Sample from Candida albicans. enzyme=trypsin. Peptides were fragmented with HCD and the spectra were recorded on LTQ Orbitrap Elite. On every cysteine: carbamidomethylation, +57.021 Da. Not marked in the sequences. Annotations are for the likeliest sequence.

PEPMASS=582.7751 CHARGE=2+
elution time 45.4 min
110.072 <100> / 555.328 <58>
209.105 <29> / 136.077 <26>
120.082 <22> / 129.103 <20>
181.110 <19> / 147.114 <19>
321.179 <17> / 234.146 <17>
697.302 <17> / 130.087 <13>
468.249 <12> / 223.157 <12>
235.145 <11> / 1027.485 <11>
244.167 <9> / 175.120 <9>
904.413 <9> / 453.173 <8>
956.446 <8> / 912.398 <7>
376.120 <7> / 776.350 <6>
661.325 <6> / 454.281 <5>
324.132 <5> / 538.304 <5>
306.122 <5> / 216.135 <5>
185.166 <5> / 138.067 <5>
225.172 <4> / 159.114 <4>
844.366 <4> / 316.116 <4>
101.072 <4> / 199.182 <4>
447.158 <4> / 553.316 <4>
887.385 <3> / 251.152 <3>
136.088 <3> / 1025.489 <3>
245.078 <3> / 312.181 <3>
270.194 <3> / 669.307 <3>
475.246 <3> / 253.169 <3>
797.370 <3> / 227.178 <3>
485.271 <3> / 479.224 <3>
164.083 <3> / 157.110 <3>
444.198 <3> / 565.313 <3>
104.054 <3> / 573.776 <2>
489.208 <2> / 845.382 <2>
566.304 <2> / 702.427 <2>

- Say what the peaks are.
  {"147.114": "y1+ +K", "234.146": "y2+ +S", "321.179": "y3+ +S", "468.249": "y4+ +F", "956.446": "y8+", "1027.485": "y9+ +A", "209.105": "b2+ +HA", "324.132": "b3+ +D", "453.173": "b4+ +E", "697.302": "b6+ +ML", "844.366": "b7+ +F", "129.103": "y1-H2O+", "130.087": "y1-NH3+", "216.135": "y2-H2O+", "306.122": "b3-H2O+", "181.110": "a2+", "669.307": "a6+", "245.078": "internal DE", "316.116": "internal ADE", "376.120": "internal DEM", "447.158": "internal ADEM", "489.208": "internal DEML", "104.054": "immonium M", "110.072": "immonium H", "120.082": "immonium F"}

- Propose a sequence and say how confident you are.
  - HADEMLFSSK, 99%

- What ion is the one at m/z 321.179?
  m/z 321.179 = y3+; the last 3 residues (SSK), charge 1+.

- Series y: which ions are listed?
  y1, y2, y3, y4, y8 and y9.

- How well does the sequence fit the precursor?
  The mass error is +6.5 ppm, as the calculated m/z is 582.7713.

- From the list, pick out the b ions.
  b2, b3, b4, b6 and b7.